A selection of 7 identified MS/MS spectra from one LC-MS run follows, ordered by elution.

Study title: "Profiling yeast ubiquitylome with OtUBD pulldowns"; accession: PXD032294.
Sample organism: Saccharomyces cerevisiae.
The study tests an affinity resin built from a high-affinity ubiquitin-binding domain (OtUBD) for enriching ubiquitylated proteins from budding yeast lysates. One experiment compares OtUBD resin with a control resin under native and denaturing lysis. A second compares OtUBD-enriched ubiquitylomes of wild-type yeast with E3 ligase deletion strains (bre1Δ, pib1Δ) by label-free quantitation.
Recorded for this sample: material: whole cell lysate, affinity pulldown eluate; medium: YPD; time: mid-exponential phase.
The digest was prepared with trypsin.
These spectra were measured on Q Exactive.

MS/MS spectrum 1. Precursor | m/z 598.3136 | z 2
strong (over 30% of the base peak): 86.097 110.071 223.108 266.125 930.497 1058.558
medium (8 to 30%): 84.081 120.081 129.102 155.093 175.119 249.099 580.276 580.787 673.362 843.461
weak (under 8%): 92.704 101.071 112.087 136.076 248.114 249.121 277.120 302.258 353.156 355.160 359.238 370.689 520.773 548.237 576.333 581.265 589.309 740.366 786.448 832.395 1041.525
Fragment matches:
- 175.12: y1
- 359.24: y3
- 673.36: y6
- 786.45: y7
- 843.46: y8
- 930.50: y9
- 1058.56: y10
- 266.13: b2
- 353.16: b3
- 580.28: b6
- 1041.53: y10-NH3
- 520.77: y10-H2O^2
- 248.11: b2-H2O
- 249.10: b2-NH3
- 589.31: parent-H2O^2
- 86.10: Imm-L/I
- 101.07: Imm-Q
- 110.07: Imm-H
- 112.09: Imm-R-NH3
Interpretation: HQSGIGQEALR (confidence 0.99)
Mods: none
Calculated mass: 1194.6105 Da
Protein match: Bud site selection protein RAX1 (RAX1, Q08760)
Location: 141-151
Species: Saccharomyces cerevisiae

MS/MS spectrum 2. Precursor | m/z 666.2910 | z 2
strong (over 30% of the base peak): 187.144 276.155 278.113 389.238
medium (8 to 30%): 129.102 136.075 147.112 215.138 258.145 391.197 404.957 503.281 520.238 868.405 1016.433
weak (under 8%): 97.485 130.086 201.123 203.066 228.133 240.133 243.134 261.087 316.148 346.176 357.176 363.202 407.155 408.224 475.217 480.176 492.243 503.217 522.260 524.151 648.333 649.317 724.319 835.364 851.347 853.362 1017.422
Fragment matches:
- 147.11: y1
- 408.22: y3
- 522.26: y4
- 724.32: y6
- 853.36: y7
- 1016.43: y8
- 203.07: b2
- 316.15: b3
- 129.10: y1-H2O
- 130.09: y1-NH3
- 391.20: y3-NH3
- 835.36: y7-H2O
- 136.08: Imm-Y
Interpretation: SDIYESDNNFK (confidence 0.99)
Mods: none
Calculated mass: 1330.5677 Da
Protein match: Protein CFT1 (CFT1, Q06632)
Location: 596-606
Species: Saccharomyces cerevisiae

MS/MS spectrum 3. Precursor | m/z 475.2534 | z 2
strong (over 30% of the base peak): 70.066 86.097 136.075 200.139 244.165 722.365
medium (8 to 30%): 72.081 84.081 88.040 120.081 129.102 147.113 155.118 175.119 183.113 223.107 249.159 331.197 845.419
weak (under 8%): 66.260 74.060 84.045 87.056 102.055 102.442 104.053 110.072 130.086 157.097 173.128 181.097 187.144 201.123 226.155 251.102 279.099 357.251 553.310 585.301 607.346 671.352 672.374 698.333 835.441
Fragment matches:
- 147.11: y1
- 244.17: y2
- 331.20: y3
- 607.35: y5
- 722.37: y6
- 129.10: y1-H2O
- 130.09: y1-NH3
- 226.16: y2-H2O
- 87.06: a1
- 200.14: a2
- 173.13: int. LS-CO
- 183.11: int. LS-H2O
- 201.12: int. LS
- 251.10: int. DY-CO
- 279.10: int. DY
- 70.07: Imm-P
- 84.08: Imm-K-NH3
- 86.10: Imm-L/I
- 88.04: Imm-D
- 136.08: Imm-Y
Interpretation: NIDYLSPK (confidence 0.99)
Mods: none
Calculated mass: 948.4916 Da
Protein match: Origin recognition complex subunit 5 (ORC5, P50874)
Location: 440-447
Species: Saccharomyces cerevisiae

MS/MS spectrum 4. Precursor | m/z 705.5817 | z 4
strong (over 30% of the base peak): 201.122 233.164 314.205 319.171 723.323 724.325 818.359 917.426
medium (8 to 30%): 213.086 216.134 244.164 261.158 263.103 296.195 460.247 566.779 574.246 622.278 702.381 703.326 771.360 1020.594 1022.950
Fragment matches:
- 460.25: y4
- 703.33: y6
- 818.36: y7
- 917.43: y8
- 566.78: y10^2
- 201.12: b2
- 314.21: b3
- 296.20: b3-H2O
- 216.13: int. SK
- 233.16: int. LF-CO
- 261.16: int. LF
Interpretation: SILFDSLSDHENEEASKVDNEQGQK (confidence 0.90)
Mods: none
Calculated mass: 2818.2893 Da
Protein match: TATA-binding protein-associated factor MOT1 (MOT1, P32333)
Location: 1062-1086
Species: Saccharomyces cerevisiae

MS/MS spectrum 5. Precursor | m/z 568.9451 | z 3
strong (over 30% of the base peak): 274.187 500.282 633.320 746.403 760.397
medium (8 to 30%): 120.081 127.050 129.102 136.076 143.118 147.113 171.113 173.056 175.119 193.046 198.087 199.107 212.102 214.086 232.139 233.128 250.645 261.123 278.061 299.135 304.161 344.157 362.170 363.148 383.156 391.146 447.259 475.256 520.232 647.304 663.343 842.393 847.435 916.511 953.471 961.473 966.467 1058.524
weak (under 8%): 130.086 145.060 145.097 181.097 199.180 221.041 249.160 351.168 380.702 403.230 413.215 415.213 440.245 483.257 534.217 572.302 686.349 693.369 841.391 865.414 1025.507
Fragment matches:
- 175.12: y1
- 274.19: y2
- 403.23: y3
- 500.28: y4
- 250.65: y4^2
- 663.34: y5
- 760.40: y6
- 380.70: y6^2
- 847.44: y7
- 961.47: y8
- 1058.52: y9
- 173.06: b2
- 534.22: b5
- 647.30: b6
- 483.26: y4-NH3
- 415.21: y7-H2O^2
- 145.06: a2
- 299.14: int. PNS
- 344.16: int. PTY-H2O
- 362.17: int. PTY
- 475.26: int. PTYL
- 686.35: int. PTYLPN
- 136.08: Imm-Y
Interpretation: GDPTYLPNSPYPEVR (confidence 0.99)
Mods: none
Calculated mass: 1703.8155 Da
Protein match: Oligopeptide transporter 1 (OPT1, P40897)
Location: 77-91
Species: Saccharomyces cerevisiae

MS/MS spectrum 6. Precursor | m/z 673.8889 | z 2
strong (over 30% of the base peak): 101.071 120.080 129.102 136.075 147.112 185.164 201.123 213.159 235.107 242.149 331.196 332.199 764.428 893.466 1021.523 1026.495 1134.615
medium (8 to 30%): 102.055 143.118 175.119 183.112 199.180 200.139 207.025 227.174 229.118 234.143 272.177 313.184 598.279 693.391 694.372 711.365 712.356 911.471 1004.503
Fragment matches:
- 175.12: y1
- 693.39: y5
- 764.43: y6
- 893.47: y7
- 1021.52: y8
- 1134.62: y9
- 213.16: b2
- 1004.50: y8-NH3
- 185.16: a2
- 199.18: int. LI-CO
- 227.17: int. LI
- 235.11: int. AY
- 242.15: int. IQ
- 101.07: Imm-Q
- 102.06: Imm-E
- 136.08: Imm-Y
Interpretation: VLIQEAYEILR (confidence 0.99)
Mods: none
Calculated mass: 1345.7606 Da
Protein match: Protein kinase-like protein SCY1 (SCY1, P53009)
Location: 75-85
Species: Saccharomyces cerevisiae

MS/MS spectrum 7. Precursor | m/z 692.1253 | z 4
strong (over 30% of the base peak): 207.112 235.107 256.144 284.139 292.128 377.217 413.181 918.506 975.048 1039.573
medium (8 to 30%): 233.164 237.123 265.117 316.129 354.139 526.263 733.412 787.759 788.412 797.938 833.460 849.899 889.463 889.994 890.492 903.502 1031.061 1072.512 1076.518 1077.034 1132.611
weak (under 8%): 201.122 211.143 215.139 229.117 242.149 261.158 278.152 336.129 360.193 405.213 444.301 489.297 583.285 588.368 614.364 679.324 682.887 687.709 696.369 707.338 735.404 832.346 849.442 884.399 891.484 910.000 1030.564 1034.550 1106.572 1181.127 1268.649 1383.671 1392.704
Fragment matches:
- 444.30: y3
- 614.36: y10^2
- 682.89: y11^2
- 733.41: y12^2
- 797.94: y13^2
- 833.46: y14^2
- 889.99: y15^2
- 918.51: y16^2
- 975.05: y17^2
- 1039.57: y18^2
- 1132.61: y19^2
- 1181.13: y20^2
- 787.76: y20^3
- 235.11: b2
- 292.13: b3
- 405.21: b4
- 910.00: y16-NH3^2
- 1030.56: y18-H2O^2
- 1031.06: y18-NH3^2
- 1383.67: b13-H2O
- 207.11: a2
- 377.22: a4
- 201.12: int. DL-CO
- 211.14: int. LP
- 215.14: int. TL
- 229.12: int. DL
- 242.15: int. AGL
- 256.14: int. PW-CO
- 284.14: int. PW
- 316.13: int. WE
- 413.18: int. PWE
- 526.26: int. LPWE
- 583.29: int. PWELG
- 696.37: int. PWELGL
- 890.49: y15^2 M+1
Interpretation: YAGLPWELGLAETHQTLVLNDLRR (confidence 0.99)
Mods: none
Calculated mass: 2764.4660 Da
Protein match: Glutamate synthase [NADH] (GLT1, Q12680)
Location: 1123-1146
Species: Saccharomyces cerevisiae